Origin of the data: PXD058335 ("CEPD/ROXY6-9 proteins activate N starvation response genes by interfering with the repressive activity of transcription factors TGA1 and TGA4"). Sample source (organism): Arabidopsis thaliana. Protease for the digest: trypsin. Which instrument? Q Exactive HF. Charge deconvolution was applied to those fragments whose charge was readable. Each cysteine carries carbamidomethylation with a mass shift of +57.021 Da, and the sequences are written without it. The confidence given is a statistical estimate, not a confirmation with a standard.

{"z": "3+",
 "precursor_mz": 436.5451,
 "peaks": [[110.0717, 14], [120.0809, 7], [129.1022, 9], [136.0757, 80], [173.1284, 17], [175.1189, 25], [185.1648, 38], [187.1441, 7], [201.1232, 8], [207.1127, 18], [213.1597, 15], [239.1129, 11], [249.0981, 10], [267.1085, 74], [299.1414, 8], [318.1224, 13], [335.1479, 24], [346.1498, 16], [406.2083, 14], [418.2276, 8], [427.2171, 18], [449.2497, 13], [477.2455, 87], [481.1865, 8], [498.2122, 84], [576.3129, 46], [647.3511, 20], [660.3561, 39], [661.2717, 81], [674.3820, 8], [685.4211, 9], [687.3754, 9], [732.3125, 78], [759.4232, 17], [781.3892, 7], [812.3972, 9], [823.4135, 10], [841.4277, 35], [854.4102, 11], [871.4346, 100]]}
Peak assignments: 175.1189 (y1); 335.1479 (y2); 498.2122 (y3); 661.2717 (y4); 732.3125 (y5); 267.1085 (b2); 477.2455 (b4); 576.3129 (b5); 647.3511 (b6); 318.1224 (y2-NH3); 481.1865 (y3-NH3); 249.0981 (b2-H2O); 346.1498 (b3-H2O); 239.1129 (a2); 449.2497 (a4); 185.1648 (int LV-CO); 213.1597 (int LV); 110.0717 (imm. H); 136.0757 (imm. Y)
Potential peptides:
* HEPLVAYYCR: confident
Mods: only the fixed ones
Calculated mass: 1306.6128 Da
Matched intensity: 67%
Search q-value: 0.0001
Observed mass: 1306.613 Da
Stretches of unproven order: H1-E2, P3-L4